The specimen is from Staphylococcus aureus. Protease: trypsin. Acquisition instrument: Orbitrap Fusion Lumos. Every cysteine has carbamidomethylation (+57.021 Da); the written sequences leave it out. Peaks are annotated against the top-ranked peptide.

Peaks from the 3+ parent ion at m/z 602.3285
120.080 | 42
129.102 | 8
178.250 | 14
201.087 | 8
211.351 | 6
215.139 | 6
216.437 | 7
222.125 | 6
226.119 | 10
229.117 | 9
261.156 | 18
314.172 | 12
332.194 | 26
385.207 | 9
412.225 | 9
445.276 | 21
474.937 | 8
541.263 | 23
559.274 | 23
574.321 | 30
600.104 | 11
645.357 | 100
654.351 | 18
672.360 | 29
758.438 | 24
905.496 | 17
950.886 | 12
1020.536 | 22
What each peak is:
| m/z | ion |
|---|---|
| 261.156 | y2 |
| 332.194 | y3 |
| 445.276 | y4 |
| 574.321 | y5 |
| 645.357 | y6 |
| 758.438 | y7 |
| 905.496 | y8 |
| 1020.536 | y9 |
| 229.117 | b2 |
| 559.274 | b5 |
| 672.360 | b6 |
| 129.102 | y1-H2O |
| 314.172 | y6-H2O 2+ |
| 541.263 | b5-H2O |
| 654.351 | b6-H2O |
| 201.087 | internal AE |
| 215.139 | internal TL |
| 385.207 | internal AELA |
| 120.080 | Imm-F |
ID: IDTQTLLDFLAELANK
Posterior probability: 99%
Mods: none
Calculated monoisotopic mass: 1803.9618 Da
Intensity explained: 84%
Cleavages seen: 11 of 15
Order not fixed by the main ion series: I1-D2, T3-T5, N15-K16